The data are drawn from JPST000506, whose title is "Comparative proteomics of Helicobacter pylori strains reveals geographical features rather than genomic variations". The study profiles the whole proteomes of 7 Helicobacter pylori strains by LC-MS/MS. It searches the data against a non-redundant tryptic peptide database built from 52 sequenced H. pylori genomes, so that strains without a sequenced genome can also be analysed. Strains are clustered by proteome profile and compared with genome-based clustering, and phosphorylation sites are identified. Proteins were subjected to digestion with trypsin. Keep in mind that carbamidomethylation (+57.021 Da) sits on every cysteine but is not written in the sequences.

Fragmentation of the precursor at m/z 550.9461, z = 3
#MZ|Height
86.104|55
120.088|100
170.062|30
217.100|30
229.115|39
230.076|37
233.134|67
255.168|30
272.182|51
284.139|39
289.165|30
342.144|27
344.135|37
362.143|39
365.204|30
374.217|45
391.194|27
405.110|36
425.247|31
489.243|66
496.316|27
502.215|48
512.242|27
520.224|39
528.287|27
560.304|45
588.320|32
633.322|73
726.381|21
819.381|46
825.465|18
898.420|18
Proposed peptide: M[Oxidation]LIDVFPWIEDEK (99%)
PTMs: oxidation on M1; Chemical formula: C77H115N15O23S; Monoisotopic mass: 1649.8011 Da; Mass error: +9.3 ppm; Explained intensity: 39%; Measured neutral mass: 1649.816 Da
Ions assigned:
mz,ion
233.134,a2
374.217,b3
391.194,y3
425.247,b4-CH4SO
489.243,b4
502.215,y4-H2O
520.224,y4
588.320,b5
633.322,y5
819.381,y6
898.420,y7-H2O